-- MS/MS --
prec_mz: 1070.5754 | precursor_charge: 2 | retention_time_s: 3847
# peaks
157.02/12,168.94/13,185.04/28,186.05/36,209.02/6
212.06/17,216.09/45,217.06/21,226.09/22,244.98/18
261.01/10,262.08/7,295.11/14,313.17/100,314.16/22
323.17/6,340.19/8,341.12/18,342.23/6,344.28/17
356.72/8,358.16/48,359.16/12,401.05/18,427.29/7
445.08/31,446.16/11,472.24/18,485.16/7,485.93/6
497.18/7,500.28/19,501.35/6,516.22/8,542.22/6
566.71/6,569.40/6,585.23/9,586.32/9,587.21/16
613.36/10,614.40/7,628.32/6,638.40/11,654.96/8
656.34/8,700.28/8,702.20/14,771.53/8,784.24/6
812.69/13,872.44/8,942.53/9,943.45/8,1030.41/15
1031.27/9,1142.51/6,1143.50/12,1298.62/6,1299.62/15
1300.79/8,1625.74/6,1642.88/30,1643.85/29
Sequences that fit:
* GQPSKPFVGVLSAGIN[Deamidated]AASPNK [confident, 99%]
Elemental formula: C95H154N26O30
Precursor error: +1.8 ppm
Share of listed intensity explained: 40%
Protein: Maltose/maltodextrin-binding periplasmic protein (malE, P0AEX9)
Location: 278-299
Protein's organism: Escherichia coli
Observed mass: 2139.136 Da
Explained peaks: 358.16 -> y3, 186.05 -> b2, 445.08 -> y4, 1642.88 -> y17, 1643.85 -> y17 M+1, 341.12 -> y3-17, 587.21 -> y6, 1299.62 -> y14, 1030.41 -> y11, 702.20 -> y7, 168.94 -> b2-17, 1143.50 -> y12, 359.16 -> y3 M+1, 446.16 -> y4 M+1, 261.01 -> y2, 1031.27 -> y11 M+1, 700.28 -> y15^2+, 340.19 -> y3-18, 872.44 -> y9, 516.22 -> y5, 1300.79 -> y14 M+1, 943.45 -> y10, 427.29 -> y4-18, 1625.74 -> y17-17

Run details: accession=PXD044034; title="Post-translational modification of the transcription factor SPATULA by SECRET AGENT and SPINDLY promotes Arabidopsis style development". Sample: Arabidopsis thaliana. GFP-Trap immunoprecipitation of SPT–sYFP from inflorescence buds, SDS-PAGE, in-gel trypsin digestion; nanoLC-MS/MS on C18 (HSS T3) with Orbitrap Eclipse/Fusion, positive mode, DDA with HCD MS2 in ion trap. Recorded for this sample: material: inflorescence. Digestion: trypsin. MS2 fragmentation method: HCD. Low-resolution MS/MS; allow 0.5 m/z on fragment masses.